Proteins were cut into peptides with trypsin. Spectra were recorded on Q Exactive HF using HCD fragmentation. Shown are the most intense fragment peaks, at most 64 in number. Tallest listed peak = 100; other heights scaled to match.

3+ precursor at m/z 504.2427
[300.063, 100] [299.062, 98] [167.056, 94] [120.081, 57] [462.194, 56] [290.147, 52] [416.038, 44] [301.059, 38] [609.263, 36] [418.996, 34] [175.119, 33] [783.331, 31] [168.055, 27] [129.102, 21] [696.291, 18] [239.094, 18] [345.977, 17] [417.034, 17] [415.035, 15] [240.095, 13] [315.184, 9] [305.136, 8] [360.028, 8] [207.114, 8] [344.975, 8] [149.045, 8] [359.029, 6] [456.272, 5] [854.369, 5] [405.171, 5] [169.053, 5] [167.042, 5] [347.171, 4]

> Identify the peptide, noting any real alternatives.
LSKQEAASSFGDDR
Estimated probability: 99%

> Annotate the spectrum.
120.081 = immonium F, 175.119 = y1, 290.147 = y2, 305.136 = y5^2, 405.171 = y3, 462.194 = y4, 609.263 = y5, 696.291 = y6, 783.331 = y7, 854.369 = y8

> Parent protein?
Propionyl-CoA carboxylase alpha chain, mitochondrial (pcca-1, Q19842), residues 230 to 243.

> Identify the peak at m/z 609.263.
Peak at m/z 609.263, assigned y5: the last 5 residues (FGDDR), charge 1+.

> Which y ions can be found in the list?
y1, y2, y3, y4, y5, y6, y7 and y8.

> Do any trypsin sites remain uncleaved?
1; cleavage was missed after K3.